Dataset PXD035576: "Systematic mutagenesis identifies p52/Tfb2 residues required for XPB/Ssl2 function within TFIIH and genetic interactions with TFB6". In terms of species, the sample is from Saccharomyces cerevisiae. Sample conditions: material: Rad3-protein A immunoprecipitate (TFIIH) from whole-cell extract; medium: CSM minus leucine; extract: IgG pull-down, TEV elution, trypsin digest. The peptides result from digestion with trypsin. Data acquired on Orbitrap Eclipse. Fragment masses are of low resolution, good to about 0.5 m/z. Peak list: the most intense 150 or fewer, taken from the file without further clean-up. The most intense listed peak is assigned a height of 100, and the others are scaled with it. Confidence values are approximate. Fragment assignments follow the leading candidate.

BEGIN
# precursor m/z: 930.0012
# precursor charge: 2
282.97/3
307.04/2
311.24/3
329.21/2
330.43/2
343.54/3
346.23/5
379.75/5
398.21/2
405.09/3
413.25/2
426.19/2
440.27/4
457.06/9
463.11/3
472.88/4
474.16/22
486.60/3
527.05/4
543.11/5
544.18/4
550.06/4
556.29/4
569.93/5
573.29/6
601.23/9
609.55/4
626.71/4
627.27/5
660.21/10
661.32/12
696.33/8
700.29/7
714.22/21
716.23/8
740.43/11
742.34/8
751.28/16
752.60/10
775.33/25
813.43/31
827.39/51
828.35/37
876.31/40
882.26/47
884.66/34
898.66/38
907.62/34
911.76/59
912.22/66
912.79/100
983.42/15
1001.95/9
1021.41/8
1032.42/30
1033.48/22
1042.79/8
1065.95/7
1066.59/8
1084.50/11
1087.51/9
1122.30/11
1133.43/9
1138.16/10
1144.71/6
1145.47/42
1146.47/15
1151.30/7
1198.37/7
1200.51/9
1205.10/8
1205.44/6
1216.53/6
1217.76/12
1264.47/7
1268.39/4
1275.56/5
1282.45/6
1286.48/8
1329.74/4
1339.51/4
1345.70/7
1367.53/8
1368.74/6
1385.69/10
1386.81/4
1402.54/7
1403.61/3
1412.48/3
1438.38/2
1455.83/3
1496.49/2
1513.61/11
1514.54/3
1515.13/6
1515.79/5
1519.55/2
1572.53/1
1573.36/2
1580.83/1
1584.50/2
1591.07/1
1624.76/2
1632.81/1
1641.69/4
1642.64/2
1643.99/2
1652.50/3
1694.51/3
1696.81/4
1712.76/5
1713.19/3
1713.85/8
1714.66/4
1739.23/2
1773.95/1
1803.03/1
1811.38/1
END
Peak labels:
827.39 → b8
1145.47 → y11
876.31 → y8
1032.42 → y10
775.33 → y7
1033.48 → y10 M+1
474.16 → y4
714.22 → b7
751.28 → y15²⁺
983.42 → b10
1146.47 → y11 M+1
1513.61 → b15
1084.50 → b11
660.21 → y6
1385.69 → b14
457.06 → b4 or y4-NH3
742.34 → y15-H2O²⁺
1367.53 → b14-H2O
696.33 → b7-H2O
1066.59 → b11-H2O
1286.48 → b13
1345.70 → y13
1402.54 → y14
1216.53 → y12
1712.76 → b17
346.23 → y3
1386.81 → b14 M+1
1641.69 → b16
556.29 → y5-NH3
1403.61 → y14 M+1
1514.54 → b15 M+1
1642.64 → b16 M+1
Interpretation: IIMVGEALVGTDSVQQAK, probability 95%
Monoisotopic mass: 1857.9870 Da; Error: +0.5 ppm; Bond coverage: 14 of 17; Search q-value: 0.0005; Protein match: Signal recognition particle receptor subunit alpha homolog (SRP101, P32916); Residues: 537-554; Taxon: Saccharomyces cerevisiae; Observed mass: 1857.988 Da